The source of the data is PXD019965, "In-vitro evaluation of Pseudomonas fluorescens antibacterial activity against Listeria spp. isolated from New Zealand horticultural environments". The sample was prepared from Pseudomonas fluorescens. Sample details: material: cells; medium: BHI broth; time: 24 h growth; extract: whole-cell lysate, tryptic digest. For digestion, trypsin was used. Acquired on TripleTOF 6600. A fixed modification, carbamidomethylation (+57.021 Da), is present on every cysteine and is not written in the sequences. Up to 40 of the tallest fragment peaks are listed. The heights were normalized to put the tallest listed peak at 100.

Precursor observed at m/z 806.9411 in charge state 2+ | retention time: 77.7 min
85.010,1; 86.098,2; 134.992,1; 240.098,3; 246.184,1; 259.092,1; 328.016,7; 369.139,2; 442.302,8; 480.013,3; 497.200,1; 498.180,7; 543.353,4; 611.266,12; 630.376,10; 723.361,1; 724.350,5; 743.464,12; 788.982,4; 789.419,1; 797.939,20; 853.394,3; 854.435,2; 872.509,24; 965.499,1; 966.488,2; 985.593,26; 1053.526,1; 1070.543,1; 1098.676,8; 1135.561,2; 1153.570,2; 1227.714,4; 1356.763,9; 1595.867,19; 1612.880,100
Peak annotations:
y2 246.184
y4 442.302
y5 543.353
y6 630.376
y7 743.464
y8 872.509
y9 985.593
y10 1098.676
y11 1227.714
y12 1356.763
b9 1070.543
b2-NH3 240.098
b3-NH3 369.139
b4-H2O 497.200
b4-NH3 498.180
b5-NH3 611.266
b6-H2O 723.361
b6-NH3 724.350
b7-NH3 853.394
b8-H2O 965.499
b8-NH3 966.488
b9-NH3 1053.526
b10-H2O 1153.570
prec-H2O++ 797.939
prec 1612.880
internal-EE 259.092
imm L/I 86.098
Likeliest peptide: QQEELLELSTPVVK
Confidence: 0.99
Elemental formula: C71H121N17O25
Intensity explained: 87%
Bonds covered: 10 of 13
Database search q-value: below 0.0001
Order not fixed by the main ion series: P11-V12, V13-K14